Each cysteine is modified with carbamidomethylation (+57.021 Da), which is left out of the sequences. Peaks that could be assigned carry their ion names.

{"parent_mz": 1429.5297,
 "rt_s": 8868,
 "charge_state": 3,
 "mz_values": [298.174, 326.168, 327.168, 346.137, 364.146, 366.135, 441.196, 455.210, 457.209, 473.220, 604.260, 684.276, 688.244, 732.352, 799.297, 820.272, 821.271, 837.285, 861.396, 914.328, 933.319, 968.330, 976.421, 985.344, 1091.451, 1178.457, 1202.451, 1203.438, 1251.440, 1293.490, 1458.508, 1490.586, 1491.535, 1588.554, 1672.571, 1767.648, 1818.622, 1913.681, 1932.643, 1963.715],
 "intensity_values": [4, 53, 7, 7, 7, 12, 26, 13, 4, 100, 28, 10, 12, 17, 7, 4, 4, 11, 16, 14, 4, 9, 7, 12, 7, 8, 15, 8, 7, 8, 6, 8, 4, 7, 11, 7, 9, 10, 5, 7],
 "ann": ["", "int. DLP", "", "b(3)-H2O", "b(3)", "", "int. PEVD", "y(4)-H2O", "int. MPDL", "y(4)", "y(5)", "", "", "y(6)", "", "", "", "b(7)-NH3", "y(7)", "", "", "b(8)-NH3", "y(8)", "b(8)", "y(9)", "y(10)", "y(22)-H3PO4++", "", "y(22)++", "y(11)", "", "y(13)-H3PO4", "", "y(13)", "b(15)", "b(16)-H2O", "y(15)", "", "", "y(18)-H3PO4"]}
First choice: FSEMMNNMGGDEDVDLPEVDGADDDS[Phospho]QDSDDEKMPDLE (confidence 0.85)
Elemental formula: C167H253N42O80PS4; Calculated monoisotopic mass: 4285.5641 Da; Precursor error: +0.7 ppm; Intensity explained: 78%; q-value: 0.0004; Organism: Macaca mulatta

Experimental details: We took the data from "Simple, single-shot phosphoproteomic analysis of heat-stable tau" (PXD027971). Species in the dataset: Macaca mulatta and Rattus norvegicus. Experimental condition: material: dorsolateral prefrontal cortex; time: 19.5 years of age; age group: aged, low tau phosphorylation; extract: heat-stable fraction, TiO2 phosphopeptide enrichment. Protein digestion was performed with trypsin. Which instrument? Q Exactive.